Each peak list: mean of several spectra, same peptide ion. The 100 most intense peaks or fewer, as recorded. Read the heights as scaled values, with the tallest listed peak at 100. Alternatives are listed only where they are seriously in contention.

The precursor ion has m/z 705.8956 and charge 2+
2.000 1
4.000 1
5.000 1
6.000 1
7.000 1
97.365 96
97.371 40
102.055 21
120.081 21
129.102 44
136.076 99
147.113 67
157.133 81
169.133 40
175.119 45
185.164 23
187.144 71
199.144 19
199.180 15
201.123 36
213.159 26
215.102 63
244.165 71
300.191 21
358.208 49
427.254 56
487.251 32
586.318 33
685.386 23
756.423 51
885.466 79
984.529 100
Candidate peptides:
1) VDIVVEAVVENPK, 99%
Modifications: none
Chemical formula: C63H107N15O21
Theoretical neutral mass: 1409.7766 Da
Explained intensity: 59%
Species: Escherichia coli
Stretches of unproven order: V1-D2, I3-V4
Fragment annotation: 984.53 [y9], 885.47 [y8], 244.17 [y2], 147.11 [y1], 215.10 [b2], 427.25 [b4], 756.42 [y7], 358.21 [y3], 129.10 [y1-H2O], 586.32 [y5], 487.25 [y4], 213.16 [int IV], 185.16 [int IV-CO], 685.39 [y6], 300.19 [a3], 102.06 [E immonium], 199.14 [int VV]

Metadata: The sample is from Escherichia coli. Note that fragmentation was by HCD.